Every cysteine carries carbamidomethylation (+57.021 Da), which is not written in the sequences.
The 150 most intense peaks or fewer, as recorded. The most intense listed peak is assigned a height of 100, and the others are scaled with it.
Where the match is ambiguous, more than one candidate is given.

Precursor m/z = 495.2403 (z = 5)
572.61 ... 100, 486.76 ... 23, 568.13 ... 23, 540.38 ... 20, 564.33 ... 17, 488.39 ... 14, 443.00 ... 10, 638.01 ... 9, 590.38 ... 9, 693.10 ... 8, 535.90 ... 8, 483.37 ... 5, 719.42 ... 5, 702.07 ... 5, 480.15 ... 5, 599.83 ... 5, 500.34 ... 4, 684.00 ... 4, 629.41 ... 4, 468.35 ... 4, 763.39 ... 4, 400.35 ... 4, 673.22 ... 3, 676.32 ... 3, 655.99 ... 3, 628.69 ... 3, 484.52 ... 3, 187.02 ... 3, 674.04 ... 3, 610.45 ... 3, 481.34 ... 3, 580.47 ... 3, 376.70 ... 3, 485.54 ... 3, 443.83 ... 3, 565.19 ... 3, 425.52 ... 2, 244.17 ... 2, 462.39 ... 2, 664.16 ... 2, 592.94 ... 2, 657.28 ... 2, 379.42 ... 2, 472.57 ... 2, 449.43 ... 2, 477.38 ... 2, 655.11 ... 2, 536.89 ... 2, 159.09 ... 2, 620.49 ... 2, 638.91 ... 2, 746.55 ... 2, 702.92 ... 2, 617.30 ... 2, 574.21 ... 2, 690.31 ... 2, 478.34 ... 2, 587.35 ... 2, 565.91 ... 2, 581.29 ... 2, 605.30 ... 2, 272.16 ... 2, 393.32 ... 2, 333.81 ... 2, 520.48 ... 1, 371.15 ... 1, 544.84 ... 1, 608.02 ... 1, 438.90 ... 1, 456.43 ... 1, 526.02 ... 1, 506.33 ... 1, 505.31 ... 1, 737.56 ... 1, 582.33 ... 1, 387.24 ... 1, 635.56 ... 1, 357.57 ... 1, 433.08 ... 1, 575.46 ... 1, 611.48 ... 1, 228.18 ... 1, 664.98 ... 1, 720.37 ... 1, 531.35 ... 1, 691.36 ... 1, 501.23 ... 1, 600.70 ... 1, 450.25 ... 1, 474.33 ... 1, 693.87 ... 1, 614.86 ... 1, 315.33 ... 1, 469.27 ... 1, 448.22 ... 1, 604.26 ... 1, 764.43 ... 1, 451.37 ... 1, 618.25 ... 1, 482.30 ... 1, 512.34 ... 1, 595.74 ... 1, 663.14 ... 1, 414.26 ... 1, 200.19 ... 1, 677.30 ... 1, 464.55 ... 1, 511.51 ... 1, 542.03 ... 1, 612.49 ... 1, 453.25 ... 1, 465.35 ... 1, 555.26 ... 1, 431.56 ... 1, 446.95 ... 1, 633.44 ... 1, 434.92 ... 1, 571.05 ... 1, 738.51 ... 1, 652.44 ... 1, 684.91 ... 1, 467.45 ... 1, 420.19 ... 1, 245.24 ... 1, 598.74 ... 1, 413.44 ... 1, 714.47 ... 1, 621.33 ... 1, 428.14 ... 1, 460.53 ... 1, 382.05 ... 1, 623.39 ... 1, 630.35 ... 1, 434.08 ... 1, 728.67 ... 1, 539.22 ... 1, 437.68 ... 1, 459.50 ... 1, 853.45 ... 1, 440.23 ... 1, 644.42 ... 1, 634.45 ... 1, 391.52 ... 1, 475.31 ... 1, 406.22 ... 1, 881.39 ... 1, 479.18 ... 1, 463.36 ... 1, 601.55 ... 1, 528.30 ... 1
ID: DAEGHIIRPVADAGADSYDRTDK 99%
Modifications: none | Monoisotopic mass: 2471.1677 Da | Explained intensity: 14% | Cleavages seen: 6 of 22 | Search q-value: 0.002 | Order not fixed by the main ion series: D1-A2, E3-A11, A15-D16, S17-K23
Peak assignments:
443.00: y7^2
564.33: y10^2
599.83: y11^2
657.28: y12^2
187.02: b2
580.47: b11^2
638.01: b12^2
702.07: b14^2
244.17: y2-H2O
693.10: y13^2 or b14-H2O^2

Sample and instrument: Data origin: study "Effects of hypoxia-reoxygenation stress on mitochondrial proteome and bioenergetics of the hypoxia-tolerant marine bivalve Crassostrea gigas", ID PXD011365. Sample origin: Magallana gigas. Experimental condition: material: gill mitochondria; extract: phosphoprotein-enriched mitochondrial proteins. Digestion: trypsin. Expect fragment mass errors of up to 0.5 m/z.